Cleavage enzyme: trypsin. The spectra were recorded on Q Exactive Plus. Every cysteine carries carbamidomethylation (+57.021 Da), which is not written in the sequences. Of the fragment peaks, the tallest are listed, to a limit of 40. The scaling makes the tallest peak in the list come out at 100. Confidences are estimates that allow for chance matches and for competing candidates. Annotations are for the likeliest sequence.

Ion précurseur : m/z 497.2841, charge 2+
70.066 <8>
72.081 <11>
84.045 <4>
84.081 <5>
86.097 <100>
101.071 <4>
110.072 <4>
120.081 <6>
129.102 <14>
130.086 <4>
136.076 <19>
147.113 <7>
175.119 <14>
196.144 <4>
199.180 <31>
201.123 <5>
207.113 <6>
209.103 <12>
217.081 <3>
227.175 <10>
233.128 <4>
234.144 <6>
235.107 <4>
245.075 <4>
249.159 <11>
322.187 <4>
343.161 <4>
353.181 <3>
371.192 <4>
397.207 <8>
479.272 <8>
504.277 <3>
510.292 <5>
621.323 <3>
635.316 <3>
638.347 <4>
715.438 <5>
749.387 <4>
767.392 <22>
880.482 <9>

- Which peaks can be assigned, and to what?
  84.045: imm E-H2O
84.081: imm K-NH3
86.097: imm L/I
101.071: imm Q
129.102: y1-H2O
130.086: y1-NH3
136.076: imm Y
147.113: y1
199.180: a2
227.175: b2
234.144: y2
353.181: int. LEQ-H2O
371.192: int. LEQ
397.207: y3
510.292: y4
621.323: y5-NH3
638.347: y5
749.387: y6-H2O
767.392: y6
880.482: y7

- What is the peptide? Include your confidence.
  1) LLEQLYSK (0.99)

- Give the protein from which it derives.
  Lipase domain-containing protein (NEZAVI_LOCUS12807, A0A9P0HLW6), residues 55 to 62.

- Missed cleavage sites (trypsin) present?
  Zero missed sites.